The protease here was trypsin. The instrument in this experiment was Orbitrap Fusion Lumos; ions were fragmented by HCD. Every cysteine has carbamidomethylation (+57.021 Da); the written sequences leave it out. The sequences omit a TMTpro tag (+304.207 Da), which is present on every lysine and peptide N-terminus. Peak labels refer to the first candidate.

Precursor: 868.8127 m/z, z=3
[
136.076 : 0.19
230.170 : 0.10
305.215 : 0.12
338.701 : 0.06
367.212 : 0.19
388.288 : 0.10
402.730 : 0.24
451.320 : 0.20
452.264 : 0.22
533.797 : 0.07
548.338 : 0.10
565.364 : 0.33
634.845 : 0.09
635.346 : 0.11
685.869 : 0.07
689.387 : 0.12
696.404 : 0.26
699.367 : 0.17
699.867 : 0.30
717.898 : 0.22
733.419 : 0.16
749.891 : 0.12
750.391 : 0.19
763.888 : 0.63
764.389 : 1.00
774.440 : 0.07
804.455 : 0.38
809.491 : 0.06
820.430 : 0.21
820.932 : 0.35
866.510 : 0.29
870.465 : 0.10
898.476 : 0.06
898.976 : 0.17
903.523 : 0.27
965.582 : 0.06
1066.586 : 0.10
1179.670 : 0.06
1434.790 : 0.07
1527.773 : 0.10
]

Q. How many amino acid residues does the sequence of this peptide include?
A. Its length is 17 residues.

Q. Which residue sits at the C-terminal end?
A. It is lysine (K).

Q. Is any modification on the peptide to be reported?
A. None.

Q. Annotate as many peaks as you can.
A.
m/z 451.320: y1
m/z 565.364: y2
m/z 696.404: y3
m/z 809.491: y4
m/z 866.510: y5
m/z 965.582: y6
m/z 634.845: b8++
m/z 699.367: b9++
m/z 763.888: b10++
m/z 820.430: b11++
m/z 898.476: b13++
m/z 548.338: y2-NH3
m/z 305.215: tag ion
m/z 635.346: b8++ M+1
m/z 764.389: b10++ M+1
m/z 820.932: b11++ M+1

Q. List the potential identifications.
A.
1) FRSETITEEELVGLMNK (confidence 0.99)
Probably mixed in: GSVAGGAVYLVYDQELLGPSDKSEAALR (4+), giving b6 733.419, b7 804.455, b8 903.523, b9 1066.586, b10 1179.670, y11 1434.790